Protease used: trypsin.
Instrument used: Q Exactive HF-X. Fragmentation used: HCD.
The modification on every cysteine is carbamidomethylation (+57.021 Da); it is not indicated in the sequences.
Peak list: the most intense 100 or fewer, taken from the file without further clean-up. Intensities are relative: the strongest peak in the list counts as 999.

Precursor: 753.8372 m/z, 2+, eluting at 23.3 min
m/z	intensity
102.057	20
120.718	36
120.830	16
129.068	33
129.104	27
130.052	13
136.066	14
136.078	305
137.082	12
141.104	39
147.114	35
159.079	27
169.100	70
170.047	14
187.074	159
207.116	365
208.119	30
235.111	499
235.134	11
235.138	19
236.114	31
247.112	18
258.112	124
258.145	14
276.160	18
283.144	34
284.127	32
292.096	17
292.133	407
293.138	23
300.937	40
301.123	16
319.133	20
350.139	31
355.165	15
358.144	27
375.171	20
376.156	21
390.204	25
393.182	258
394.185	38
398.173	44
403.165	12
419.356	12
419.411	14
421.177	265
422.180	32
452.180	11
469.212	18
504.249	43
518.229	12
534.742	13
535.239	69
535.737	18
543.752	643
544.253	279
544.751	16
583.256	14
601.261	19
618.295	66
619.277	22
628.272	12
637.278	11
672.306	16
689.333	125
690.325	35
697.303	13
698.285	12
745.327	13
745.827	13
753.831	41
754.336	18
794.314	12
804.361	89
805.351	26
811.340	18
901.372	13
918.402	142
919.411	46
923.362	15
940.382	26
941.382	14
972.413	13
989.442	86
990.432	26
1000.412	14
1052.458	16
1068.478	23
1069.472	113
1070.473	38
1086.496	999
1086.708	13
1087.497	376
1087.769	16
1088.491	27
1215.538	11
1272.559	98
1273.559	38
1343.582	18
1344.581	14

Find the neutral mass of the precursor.
The expression (m/z − 1.00728) × 2 evaluates to 1505.660 Da.

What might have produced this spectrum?
YAGEPANDANNNEK
How sure: high, 99%

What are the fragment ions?
102.06 (imm(E)), 129.07 (int(AG)), 129.10 (y1-18), 136.08 (imm(Y)), 137.08 (imm(Y) M+1), 141.10 (int(PA-28)), 147.11 (y1), 159.08 (int(GE-28)), 169.10 (int(PA)), 187.07 (int(GE)), 207.12 (a2), 208.12 (a2 M+1), 235.11 (b2), 236.11 (b2 M+1), 258.11 (int(AGE)), 258.15 (y2-18), 276.16 (y2), 283.14 (int(PAN)), 284.13 (int(GEP)), 292.13 (b3), 293.14 (b3 M+1), 355.17 (int(AGEP)), 390.20 (y3), 393.18 (a4), 394.19 (a4 M+1), 398.17 (int(PAND)), 403.17 (b4-18), 421.18 (b4), 422.18 (b4 M+1), 469.21 (int(PANDA)), 504.25 (y4), 518.23 (b5), 534.74 (y10-18^2), 535.24 (y10-17^2), 535.74 (y10-17^2 M+1), 543.75 (y10^2), 544.25 (y10^2 M+1), 544.75 (y10^2 M+2), 583.26 (int(PANDAN)), 601.26 (y5-17), 618.30 (y5), 628.27 (y12-17^2), 672.31 (y13^2), 689.33 (y6), 745.33 (parent-17^2), 745.83 (parent-17^2 M+1), 804.36 (y7), 901.37 (y8-17), 918.40 (y8), 919.41 (y8 M+1), 972.41 (y9-17), 989.44 (y9), 1068.48 (y10-18), 1069.47 (y10-17), 1070.47 (y10-17 M+1), 1086.50 (y10), 1087.50 (y10 M+1), 1088.49 (y10 M+2), 1215.54 (y11), 1272.56 (y12), 1273.56 (y12 M+1)

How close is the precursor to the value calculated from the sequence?
Referenced to the computed m/z of 753.8264, the error is +14.3 ppm.

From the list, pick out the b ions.
b2, b3, b4 and b5.

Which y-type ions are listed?
y1, y2, y3, y4, y5, y6, y7, y8, y9, y10, y11, y12 and y13.